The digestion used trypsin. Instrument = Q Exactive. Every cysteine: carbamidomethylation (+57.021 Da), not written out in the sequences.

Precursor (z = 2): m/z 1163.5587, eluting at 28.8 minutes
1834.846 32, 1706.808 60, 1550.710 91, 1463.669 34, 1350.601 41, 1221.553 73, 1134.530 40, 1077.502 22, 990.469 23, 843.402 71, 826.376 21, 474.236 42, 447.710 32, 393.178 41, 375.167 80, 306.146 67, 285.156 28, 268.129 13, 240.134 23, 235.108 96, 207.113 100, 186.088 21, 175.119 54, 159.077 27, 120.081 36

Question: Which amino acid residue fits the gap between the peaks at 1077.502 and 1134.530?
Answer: The gap amounts to 57.028; the matching residue is glycine (G) at residue mass 57.021.

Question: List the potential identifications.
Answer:
  SFASVQGVSLESGSFPSYSAYR (99%)

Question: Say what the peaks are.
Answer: {"207.11": "a(2)", "235.11": "b(2)", "1550.71": "y(14)", "375.17": "b(4)-H2O", "1221.55": "y(11)", "843.40": "y(7)", "306.15": "b(3)", "1706.81": "y(16)", "175.12": "y(1)", "474.24": "b(5)-H2O", "393.18": "b(4)", "1350.60": "y(12)", "1134.53": "y(10)", "120.08": "immonium F", "285.16": "int. VQG", "159.08": "int. AS", "990.47": "y(8)", "1077.50": "y(9)", "186.09": "int. QG", "826.38": "y(7)-NH3"}

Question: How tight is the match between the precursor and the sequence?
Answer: The mass error is +4.9 ppm, as the calculated m/z is 1163.5529.

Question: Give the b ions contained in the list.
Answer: b2, b3 and b4.

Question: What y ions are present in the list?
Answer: y1, y7, y8, y9, y10, y11, y12, y14 and y16.